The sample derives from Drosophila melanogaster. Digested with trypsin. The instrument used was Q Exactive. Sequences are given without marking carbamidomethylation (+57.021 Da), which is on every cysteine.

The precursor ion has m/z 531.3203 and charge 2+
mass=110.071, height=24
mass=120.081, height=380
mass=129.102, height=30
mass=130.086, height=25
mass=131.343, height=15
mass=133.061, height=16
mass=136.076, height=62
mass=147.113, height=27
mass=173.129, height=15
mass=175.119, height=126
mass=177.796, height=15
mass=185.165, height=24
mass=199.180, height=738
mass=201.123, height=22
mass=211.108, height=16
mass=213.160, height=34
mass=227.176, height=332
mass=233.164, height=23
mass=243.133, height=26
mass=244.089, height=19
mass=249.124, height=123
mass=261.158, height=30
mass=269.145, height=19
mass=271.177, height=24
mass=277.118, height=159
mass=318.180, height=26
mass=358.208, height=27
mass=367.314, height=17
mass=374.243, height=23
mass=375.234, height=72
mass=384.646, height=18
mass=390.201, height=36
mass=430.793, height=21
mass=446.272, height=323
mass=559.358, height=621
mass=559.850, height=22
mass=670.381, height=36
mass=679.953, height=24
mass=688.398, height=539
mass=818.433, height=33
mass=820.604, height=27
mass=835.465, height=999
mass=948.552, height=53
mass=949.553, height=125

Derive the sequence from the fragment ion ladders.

The precursor appears at m/z 531.3203 with charge 2+; its neutral mass is 1060.626 Da.

y ions: C-terminus first, starting mass water plus a proton (19.018):
y1 175.119: +156.101 = R
y3 375.234: +200.115 = perhaps L/I + S, or T + V (order unknown)
y4 446.272: +71.038 = A
y5 559.358: +113.086 = L/I
y6 688.398: +129.040 = E
y7 835.465: +147.067 = F
y8 948.552: +113.087 = L/I
MH+ exceeds the last y ion by 113.08, corresponding to L/I

b series, N-terminal residue first, counted from a proton (1.007):
b2 227.176: +226.169 = a mass that would fit L/I + L/I
b3 374.243: +147.067 = F

Together the steps give LLFELA[200.115 Da]R, with each open stretch written as its mass. L = Leu or Ile.

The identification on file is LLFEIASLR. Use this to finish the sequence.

SL weighs 200.116, for the gap of 200.115.
Its calculated mass is 1060.628 Da, and the precursor gives 1060.626.

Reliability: high
Ion assignments: y7+ (835.465); a2+ (199.180); y5+ (559.358); y6+ (688.398); imm. F (120.081); b2+ (227.176); y4+ (446.272); int(FE) (277.118); y1+ (175.119); int(FE-CO) (249.124); y3+ (375.234); y8+ (948.552); int(LFE) (390.201); y6-H2O+ (670.381); y7-NH3+ (818.433); int(LF) (261.158); y3-NH3+ (358.208); int(EI) (243.133); y2-NH3+ (271.177); int(LF-CO) (233.164); b3+ (374.243); int(SL) (201.123); int(SL-CO) (173.129)